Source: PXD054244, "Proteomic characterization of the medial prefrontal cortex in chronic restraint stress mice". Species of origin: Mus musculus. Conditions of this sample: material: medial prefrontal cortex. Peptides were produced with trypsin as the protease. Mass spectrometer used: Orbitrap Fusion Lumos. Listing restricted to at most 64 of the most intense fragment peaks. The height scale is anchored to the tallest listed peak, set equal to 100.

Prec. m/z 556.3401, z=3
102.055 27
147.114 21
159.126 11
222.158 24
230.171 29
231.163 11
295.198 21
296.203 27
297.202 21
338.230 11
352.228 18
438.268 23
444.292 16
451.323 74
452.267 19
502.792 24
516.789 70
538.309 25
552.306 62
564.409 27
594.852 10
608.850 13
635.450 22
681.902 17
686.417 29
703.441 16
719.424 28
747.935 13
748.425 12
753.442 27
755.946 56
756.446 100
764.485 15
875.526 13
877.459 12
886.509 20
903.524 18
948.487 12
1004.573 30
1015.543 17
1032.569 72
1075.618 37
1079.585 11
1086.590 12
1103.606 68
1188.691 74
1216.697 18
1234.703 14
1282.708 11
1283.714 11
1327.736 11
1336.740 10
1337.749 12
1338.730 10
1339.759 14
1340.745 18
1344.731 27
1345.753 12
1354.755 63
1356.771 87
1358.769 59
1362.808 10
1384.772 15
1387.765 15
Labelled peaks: {"immonium E": 102.055, "b1++": 231.163, "b3++": 352.228, "y5-H2O++": 438.268, "y1": 451.323, "b5++": 452.267, "b6++": 516.789, "y7-H2O++": 538.309, "b7++": 552.306, "y2": 564.409, "y8-H2O++": 594.852, "b8++": 608.850, "y3": 635.450, "b3-NH3": 686.417, "b3": 703.441, "y4": 764.485, "y5-H2O": 875.526, "b5-NH3": 886.509, "b5": 903.524, "a6": 1004.573, "b6-NH3": 1015.543, "b6": 1032.569, "y7-H2O": 1075.618, "b7-NH3": 1086.590, "b7": 1103.606, "y8-H2O": 1188.691, "b8": 1216.697}
Proposed peptide: (tmtpro)-RIEAEEAIK(tmtpro) (almost certain)
PTMs: a TMTpro tag on the N-terminus and a TMTpro tag on K9 | Precursor error: +4.4 ppm | Matched intensity: 49% | Bond coverage: 6 of 8 | Residues the ladder does not order: I2-E3, A4-E5